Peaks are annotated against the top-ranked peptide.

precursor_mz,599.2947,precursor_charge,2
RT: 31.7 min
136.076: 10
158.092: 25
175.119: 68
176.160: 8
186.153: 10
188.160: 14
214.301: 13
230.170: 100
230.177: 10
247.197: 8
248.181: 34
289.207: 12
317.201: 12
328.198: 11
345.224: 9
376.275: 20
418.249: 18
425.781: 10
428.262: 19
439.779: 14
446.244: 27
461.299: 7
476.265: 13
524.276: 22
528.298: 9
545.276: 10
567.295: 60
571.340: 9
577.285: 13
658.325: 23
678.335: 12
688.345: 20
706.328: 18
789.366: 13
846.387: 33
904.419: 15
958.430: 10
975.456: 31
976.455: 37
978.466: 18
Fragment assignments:
230.170,cleaved tag
175.119,y1
567.295,prec-CH4SO++
846.387,b6-CH4SO
446.244,b2
158.092,y1-NH3
688.345,y6-CH4SO
428.262,y4-CH4SO
418.249,a2
706.328,b4
577.285,b3
789.366,b5-CH4SO
678.335,a4
317.201,b1
289.207,a1
328.198,y3-NH3
345.224,y3
Peptide: [TMT6plex]-SEMEM[Oxidation]GLR
Conf.: probable
Close rivals: -
Modified residues: a TMT 6/10/11-plex tag on the N-terminus and oxidation on M5 | Elemental formula: C45[13C]4H85N12[15N]O17S2 | Calculated monoisotopic mass: 1196.5732 Da | Error: +1.3 ppm | Taxon: Mus musculus | Measured neutral mass: 1196.575 Da

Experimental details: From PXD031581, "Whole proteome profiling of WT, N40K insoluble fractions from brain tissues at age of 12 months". The sample is from Mus musculus. Conditions of this sample: run type: fraction series; material: hippocampus; time: 12 months of age; extract: RIPA-insoluble fraction (8 M urea, 2% SDS); tmt mix: wild type and N40K transgenic; fraction: 29. The sample was digested using trypsin. Fragmentation was carried out by HCD, with Q Exactive HF as the instrument.